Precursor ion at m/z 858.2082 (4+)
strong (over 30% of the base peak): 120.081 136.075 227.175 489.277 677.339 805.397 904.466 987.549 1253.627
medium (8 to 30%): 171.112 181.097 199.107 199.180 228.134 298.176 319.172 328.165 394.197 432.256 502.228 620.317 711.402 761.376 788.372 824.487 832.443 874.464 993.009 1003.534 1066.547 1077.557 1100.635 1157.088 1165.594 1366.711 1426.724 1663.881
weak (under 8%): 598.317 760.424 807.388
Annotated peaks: 120.081 -> imm F; 136.075 -> imm Y; 171.112 -> int(GL); 181.097 -> int(PT-H2O); 199.107 -> int(PT); 199.180 -> a2+; 227.175 -> b2+; 228.134 -> int(VQ); 298.176 -> int(PK(+72.02)); 319.172 -> y3+; 394.197 -> y8-H2O++; 432.256 -> y4+; 489.277 -> y5+; 620.317 -> y6+; 677.339 -> y7+; 711.402 -> b7+; 760.424 -> int(PK(+72.02)ISYV); 788.372 -> y8-NH3+; 805.397 -> y8+; 824.487 -> b8+; 832.443 -> y15++; 904.466 -> y9+; 987.549 -> b9+; 993.009 -> y18++; 1003.534 -> y10+; 1066.547 -> y19++; 1100.635 -> b10+; 1157.088 -> y21-NH3++; 1165.594 -> y21++; 1253.627 -> y12+; 1366.711 -> y13+; 1663.881 -> y15+
ID: LIIEQGGLYLPTFFSSPK(+72.02)ISYVVQGMGISGR
Certainty: medium
Precursor neutral mass: 3428.804 Da

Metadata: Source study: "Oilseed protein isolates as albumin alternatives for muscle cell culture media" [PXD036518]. Sample conditions: organism: Brassica napus; material: rapeseed protein isolate; extract: alkaline extraction, acid precipitation, soluble at pH 7.2, ultrafiltration 3 kDa. The digestion used trypsin. Instrument: Orbitrap Exploris 480 (fragmentation by HCD).